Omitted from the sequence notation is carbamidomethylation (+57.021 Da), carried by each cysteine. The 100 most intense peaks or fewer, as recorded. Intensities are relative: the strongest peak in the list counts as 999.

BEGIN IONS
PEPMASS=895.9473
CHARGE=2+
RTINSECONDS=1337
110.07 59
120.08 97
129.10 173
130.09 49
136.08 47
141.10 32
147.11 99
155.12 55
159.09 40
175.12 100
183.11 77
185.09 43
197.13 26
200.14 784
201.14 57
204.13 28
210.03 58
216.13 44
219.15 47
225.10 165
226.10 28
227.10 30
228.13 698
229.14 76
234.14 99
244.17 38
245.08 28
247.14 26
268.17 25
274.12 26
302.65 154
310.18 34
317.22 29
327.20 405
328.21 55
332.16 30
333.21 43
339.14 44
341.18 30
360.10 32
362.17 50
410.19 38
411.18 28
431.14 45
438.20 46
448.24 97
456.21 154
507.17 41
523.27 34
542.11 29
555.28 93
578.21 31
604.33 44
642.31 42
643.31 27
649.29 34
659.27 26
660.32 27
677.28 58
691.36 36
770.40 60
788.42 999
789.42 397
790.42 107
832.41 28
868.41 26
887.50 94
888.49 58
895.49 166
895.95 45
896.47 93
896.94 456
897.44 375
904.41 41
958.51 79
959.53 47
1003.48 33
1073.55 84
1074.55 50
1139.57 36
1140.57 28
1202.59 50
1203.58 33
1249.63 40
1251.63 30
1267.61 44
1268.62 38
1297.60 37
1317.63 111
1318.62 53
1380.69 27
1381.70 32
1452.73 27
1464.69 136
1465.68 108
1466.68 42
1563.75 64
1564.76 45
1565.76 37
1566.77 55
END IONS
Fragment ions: 120.08 imm. F, 129.10 y1-H2O+, 130.09 y1-NH3+, 147.11 y1+, 185.09 internal PS, 197.13 internal VP, 200.14 a2+, 201.14 a2+ 13C, 216.13 y2-H2O+, 219.15 internal VF-CO, 228.13 b2+, 229.14 b2+ 13C, 234.14 y2+, 245.08 internal DE, 247.14 internal VF, 268.17 internal AVP, 310.18 b3-NH3+, 327.20 b3+, 328.21 b3+ 13C, 333.21 y3+, 341.18 internal VPSG, 360.10 internal DED, 362.17 internal VFD, 431.14 internal DEDA, 448.24 y4+, 456.21 internal PSGVD, 507.17 internal FDED, 555.28 internal PSGVDV, 604.33 y6+, 691.36 y7+, 770.40 y8-H2O+, 788.42 y8+, 789.42 y8+ 13C, 790.42 y8+ 13C2, 895.95 precursor++, 904.41 b8+, 958.51 y10+, 1003.48 b9+, 1073.55 y11+, 1074.55 y11+ 13C, 1202.59 y12+, 1203.58 y12+ 13C, 1317.63 y13+, 1464.69 y14+, 1465.68 y14+ 13C, 1466.68 y14+ 13C2, 1563.75 y15+, 1564.76 y15+ 13C, 1565.76 y15+ 13C2, 1566.77 y15+ 13C3
Match: NIVFDEDAVPSGVDVSK (99%)
Mods: none | Monoisotopic mass: 1789.8734 Da | Precursor error: +3.7 ppm | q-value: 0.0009 | Protein match: Plastocyanin (LOC100827604, I1H252)

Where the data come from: This sample is of Brachypodium distachyon origin. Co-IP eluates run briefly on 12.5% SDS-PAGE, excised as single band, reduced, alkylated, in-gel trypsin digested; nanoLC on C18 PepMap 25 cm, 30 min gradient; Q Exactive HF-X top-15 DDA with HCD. Recorded for this sample: material: leaf; health: healthy; extract: co-immunoprecipitation eluate, in-gel trypsin digest. Proteins were proteolysed with trypsin. Fragmentation technique: HCD.